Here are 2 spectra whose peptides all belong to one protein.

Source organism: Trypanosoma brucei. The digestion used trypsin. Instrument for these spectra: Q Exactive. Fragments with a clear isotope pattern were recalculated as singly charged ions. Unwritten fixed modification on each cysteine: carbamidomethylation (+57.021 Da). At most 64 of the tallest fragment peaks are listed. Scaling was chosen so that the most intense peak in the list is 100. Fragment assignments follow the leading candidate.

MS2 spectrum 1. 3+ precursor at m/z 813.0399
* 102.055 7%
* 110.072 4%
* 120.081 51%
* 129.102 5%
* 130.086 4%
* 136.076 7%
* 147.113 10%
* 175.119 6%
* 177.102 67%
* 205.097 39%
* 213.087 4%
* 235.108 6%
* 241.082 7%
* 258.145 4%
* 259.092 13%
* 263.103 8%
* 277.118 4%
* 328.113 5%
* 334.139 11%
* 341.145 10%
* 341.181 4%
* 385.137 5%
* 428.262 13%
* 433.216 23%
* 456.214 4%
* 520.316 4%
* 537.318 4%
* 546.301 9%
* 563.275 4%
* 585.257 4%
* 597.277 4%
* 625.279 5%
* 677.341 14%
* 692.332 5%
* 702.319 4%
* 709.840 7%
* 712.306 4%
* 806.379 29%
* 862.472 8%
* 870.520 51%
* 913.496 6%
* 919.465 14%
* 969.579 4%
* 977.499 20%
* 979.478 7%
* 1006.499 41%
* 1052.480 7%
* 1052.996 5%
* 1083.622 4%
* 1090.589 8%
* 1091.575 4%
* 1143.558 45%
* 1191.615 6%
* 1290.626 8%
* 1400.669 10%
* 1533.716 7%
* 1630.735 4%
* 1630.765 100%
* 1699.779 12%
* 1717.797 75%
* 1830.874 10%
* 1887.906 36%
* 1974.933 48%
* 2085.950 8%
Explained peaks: 1630.77 is y15 | 1717.80 is y16 | 177.10 is a2 | 120.08 is imm(F) | 1974.93 is y19 | 1143.56 is y11 | 1006.50 is y10 | 205.10 is b2 | 1887.91 is y18 | 806.38 is y8 | 433.22 is y5 | 919.47 is y9 | 677.34 is y7 | 259.09 is int EE | 1699.78 is y16-H2O | 334.14 is b3 | 1830.87 is y17 | 341.15 is int PDQ | 1400.67 is y13-H2O | 546.30 is y6 | 1290.63 is y12 | 2085.95 is y20-H2O | 241.08 is int EE-H2O | 102.06 is imm(E) | 709.84 is y13 2+ | 1533.72 is y14 | 175.12 is y1 | 277.12 is int FE | 110.07 is imm(H) | 563.28 is y11-H2O 2+ | 258.15 is int SGL | 712.31 is int PDQFHS | 213.09 is int PD
Interpretation: GFEESGLSPDQFHSIEMIGGGSR
Match probability: 0.99

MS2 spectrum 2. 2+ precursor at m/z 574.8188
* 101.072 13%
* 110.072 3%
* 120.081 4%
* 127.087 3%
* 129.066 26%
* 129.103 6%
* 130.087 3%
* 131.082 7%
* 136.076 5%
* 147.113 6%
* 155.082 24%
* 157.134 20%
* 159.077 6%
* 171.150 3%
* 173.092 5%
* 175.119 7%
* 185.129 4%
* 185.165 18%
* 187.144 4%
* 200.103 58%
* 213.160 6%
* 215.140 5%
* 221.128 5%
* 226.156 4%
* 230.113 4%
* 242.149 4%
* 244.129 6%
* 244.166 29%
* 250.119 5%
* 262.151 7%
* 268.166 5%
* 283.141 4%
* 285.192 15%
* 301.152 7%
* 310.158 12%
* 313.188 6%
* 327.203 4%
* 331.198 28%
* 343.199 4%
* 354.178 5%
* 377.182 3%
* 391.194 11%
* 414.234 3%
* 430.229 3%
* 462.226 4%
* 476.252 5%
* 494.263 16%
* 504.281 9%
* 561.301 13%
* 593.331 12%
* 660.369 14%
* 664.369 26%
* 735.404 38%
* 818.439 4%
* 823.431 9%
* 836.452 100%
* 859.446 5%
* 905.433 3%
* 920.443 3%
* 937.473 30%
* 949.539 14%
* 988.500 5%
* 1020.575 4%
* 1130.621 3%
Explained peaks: 836.45 is y8 | 200.10 is b3 | 735.40 is y7 | 244.17 is y2 | 331.20 is y3 | 664.37 is y6 | 129.07 is b2 | 155.08 is int TA-H2O | 157.13 is int AI-CO | 494.26 is y4 | 285.19 is a4 | 949.54 is y9 | 101.07 is a2 | 593.33 is y5 | 244.13 is int TAA | 129.10 is y1-H2O | 313.19 is b4 | 147.11 is y1 | 173.09 is int TA | 215.14 is int IT | 136.08 is imm(Y) | 476.25 is y4-H2O | 226.16 is y2-H2O | 818.44 is b9 | 343.20 is int TAAV | 185.13 is int AI | 1020.58 is y10 | 187.14 is int IT-CO | 242.15 is int AAV | 414.23 is b5 | 130.09 is y1-NH3
Interpretation: GAAITAAVYSPK
Match probability: 0.99

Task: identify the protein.
Heat shock protein, putative (Tb10.389.0880, Q388X2).

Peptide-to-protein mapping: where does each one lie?
GFEESGLSPDQFHSIEMIGGGSR (330-352), GAAITAAVYSPK (381-392).

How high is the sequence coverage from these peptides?
They cover 4% of the protein, 35 of its 811 residues.